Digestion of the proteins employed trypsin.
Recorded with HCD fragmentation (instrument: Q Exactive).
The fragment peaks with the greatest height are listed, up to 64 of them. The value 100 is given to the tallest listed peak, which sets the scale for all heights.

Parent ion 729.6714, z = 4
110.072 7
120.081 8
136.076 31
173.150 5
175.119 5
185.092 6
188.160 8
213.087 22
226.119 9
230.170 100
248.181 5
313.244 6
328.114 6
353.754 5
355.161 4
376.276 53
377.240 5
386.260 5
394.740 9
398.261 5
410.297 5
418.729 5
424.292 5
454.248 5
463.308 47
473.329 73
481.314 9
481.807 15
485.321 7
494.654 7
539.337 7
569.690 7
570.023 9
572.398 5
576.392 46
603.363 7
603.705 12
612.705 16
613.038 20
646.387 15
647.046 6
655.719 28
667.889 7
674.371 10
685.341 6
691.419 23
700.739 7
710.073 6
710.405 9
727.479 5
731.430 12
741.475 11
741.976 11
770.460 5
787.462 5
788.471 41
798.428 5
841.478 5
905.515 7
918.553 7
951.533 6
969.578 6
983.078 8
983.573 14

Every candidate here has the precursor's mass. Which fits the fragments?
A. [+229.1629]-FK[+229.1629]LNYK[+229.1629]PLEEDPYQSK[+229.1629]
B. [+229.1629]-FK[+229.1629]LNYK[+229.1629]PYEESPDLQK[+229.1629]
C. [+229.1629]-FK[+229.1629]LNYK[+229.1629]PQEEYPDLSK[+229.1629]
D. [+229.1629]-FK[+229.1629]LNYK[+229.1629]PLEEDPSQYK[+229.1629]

Answer C: [+229.1629]-FK[+229.1629]LNYK[+229.1629]PQEEYPDLSK[+229.1629]. Matching the b and y ions to the spectrum gives 7 for A, 6 for B, 18 for C and 7 for D.

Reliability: high
Annotated peaks: y1 +K[+229.1629] at 376.276, y2 +S at 463.308, y3 +L at 576.392, y4 +D at 691.419, y5 +P at 788.471, y5(2+) at 394.740, y6 +Y at 951.533, b1 +[+229.1629]-F at 377.240, b3(2+) +K[+229.1629]L at 424.292, b4(2+) +N at 481.314, b6(2+) +YK[+229.1629] at 741.475, b6(3+) at 494.654, b8(3+) +PQ at 569.690, b9(2+) +E at 918.553, b9(3+) at 612.705, b10(2+) +E at 983.078, b10(3+) at 655.719, b11(3+) +Y at 710.073, y5-H2O at 770.460, int(PD-CO) at 185.092, int(PD) at 213.087, int(PQ) at 226.119, int(PQE) at 355.161, imm. F at 120.081, imm. Y at 136.076, intact tag at 230.170, b8(3+) isotope at 570.023, b9(3+) isotope at 613.038, b11(3+) isotope at 710.405, b6(2+) isotope at 741.976, b10(2+) isotope at 983.573